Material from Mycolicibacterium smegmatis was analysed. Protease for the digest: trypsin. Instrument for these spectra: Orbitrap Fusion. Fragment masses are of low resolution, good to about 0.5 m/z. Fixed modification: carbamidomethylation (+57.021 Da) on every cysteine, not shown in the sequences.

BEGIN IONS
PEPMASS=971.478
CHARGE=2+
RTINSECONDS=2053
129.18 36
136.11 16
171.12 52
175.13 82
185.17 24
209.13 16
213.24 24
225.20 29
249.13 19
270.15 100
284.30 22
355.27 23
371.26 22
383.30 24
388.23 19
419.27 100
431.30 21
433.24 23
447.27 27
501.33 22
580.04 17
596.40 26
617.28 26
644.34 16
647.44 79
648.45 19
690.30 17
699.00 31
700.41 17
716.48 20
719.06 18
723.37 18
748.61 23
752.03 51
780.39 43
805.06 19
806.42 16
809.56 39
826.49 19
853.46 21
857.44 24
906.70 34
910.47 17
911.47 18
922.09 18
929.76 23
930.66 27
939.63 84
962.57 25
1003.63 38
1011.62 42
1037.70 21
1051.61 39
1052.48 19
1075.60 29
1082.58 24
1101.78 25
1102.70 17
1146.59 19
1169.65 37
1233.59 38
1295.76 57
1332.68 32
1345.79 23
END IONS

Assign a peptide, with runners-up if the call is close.
VAVIYYSATGHGTTM[+15.9949]AQR
Certainty: 99%

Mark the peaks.
136.11 immonium Y, 171.12 b2, 175.13 y1, 270.15 b3, 355.27 a4, 383.30 b4, 617.28 y12(2+), 699.00 y13(2+), 723.37 y6, 780.39 y7, 922.09 y17(2+), 962.57 prec-H2O(2+), 1075.60 y10, 1146.59 y11, 1233.59 y12

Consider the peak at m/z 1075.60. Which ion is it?
Ion: y10. m/z: 1075.60. Corresponds to the last 10 residues (TGHGTTMAQR), charge 1+.

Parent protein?
Flavodoxin/nitric oxide synthase (MSMEI_2315, I7FB67), residues 8 to 25.

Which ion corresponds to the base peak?
The identity of the m/z 270.15 peak is b3: the first 3 residues (VAV), charge 1+.

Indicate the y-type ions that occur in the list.
y1, y6, y7, y10, y11, y12, y13 and y17.